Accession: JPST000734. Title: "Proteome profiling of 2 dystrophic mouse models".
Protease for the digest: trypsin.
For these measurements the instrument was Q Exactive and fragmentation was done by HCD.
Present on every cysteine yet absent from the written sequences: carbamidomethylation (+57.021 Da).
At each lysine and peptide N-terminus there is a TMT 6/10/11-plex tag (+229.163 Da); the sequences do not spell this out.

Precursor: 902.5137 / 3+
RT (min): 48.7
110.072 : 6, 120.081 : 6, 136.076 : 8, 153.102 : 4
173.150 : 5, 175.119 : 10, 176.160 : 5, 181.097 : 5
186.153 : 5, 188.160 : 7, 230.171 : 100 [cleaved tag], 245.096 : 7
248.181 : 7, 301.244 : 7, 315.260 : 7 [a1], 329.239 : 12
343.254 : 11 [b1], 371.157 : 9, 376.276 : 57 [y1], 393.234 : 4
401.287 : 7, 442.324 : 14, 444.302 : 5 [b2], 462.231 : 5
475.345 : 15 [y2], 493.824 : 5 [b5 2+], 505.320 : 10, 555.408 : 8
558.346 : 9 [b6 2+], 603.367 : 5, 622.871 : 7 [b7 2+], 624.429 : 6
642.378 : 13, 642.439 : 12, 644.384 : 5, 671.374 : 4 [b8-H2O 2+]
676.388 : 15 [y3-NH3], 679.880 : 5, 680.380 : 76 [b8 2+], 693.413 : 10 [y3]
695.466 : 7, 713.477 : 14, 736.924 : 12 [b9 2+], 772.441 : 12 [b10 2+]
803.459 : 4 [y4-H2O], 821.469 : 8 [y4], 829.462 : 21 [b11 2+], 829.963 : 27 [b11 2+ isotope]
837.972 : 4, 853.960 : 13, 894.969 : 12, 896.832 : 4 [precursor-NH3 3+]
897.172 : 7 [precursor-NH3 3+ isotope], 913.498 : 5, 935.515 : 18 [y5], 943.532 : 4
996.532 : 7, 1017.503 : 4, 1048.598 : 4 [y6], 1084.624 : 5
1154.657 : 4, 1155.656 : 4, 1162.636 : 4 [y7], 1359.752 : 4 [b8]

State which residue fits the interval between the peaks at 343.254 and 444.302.
The gap is 101.048, which matches threonine (T), residue mass 101.048.

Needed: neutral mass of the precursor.
The calculation (m/z − 1.00728) × 3 returns 2704.519 Da.

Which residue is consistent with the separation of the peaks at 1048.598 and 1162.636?
The interval measures 114.038 and matches asparagine (N), residue mass 114.043.

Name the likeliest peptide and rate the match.
LTGKQEEDLANINQW(diox)VK
Probability: 90%

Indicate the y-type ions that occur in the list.
y1, y2, y3, y4, y5, y6 and y7.

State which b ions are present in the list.
b1, b2, b5, b6, b7, b8, b9, b10 and b11.

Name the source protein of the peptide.
Alpha-2-antiplasmin (Serpinf2, Q61247), residues 193 to 209.